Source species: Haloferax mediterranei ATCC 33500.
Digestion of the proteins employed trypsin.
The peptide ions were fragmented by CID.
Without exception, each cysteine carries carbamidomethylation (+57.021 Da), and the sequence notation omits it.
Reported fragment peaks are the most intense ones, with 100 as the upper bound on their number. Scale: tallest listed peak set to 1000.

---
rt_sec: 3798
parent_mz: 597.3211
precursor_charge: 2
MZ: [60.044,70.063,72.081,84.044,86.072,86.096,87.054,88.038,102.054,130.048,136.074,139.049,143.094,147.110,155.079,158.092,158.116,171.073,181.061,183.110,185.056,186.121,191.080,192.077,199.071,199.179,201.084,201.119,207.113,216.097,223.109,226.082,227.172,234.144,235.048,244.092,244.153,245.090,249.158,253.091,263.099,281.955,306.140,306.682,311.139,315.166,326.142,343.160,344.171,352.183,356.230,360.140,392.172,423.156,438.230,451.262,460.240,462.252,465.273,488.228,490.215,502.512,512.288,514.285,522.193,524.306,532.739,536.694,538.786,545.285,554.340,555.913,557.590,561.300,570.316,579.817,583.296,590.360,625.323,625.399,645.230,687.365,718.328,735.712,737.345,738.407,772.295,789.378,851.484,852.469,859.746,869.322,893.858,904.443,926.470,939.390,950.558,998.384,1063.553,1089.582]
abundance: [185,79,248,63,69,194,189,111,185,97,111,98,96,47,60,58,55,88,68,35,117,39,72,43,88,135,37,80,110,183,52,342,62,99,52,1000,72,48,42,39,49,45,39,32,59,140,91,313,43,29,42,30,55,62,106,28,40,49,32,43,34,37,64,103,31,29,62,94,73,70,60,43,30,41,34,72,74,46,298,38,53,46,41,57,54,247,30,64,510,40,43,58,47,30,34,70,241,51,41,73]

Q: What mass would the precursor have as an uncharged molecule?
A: First m/z − 1.00728, then × 2: 1192.628 Da.

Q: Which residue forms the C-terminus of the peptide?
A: Residue: lysine (K).

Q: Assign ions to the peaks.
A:
ion	m/z
y1	147.110
y2	234.144
y4	462.252
y5	625.323
y6	738.407
y7	851.484
y8	950.558
b2	244.092
b3	343.160
b2-H2O	226.082
b4-H2O	438.230
a1	87.054
a2	216.097
a3	315.166
imm S	60.044
imm V	72.081
imm E-H2O	84.044
imm L/I	86.096
imm D	88.038
imm E	102.054
imm Y	136.074

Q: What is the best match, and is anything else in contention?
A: NEVLLYDISK
How sure: secure, 99%

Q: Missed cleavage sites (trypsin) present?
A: No site was missed.

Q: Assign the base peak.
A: At m/z 244.092: b2, corresponding to the first 2 residues (NE), charge 1+.

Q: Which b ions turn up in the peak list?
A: b2 and b3.

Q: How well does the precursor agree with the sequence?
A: Against the calculated m/z of 597.3243, the error is -5.3 ppm.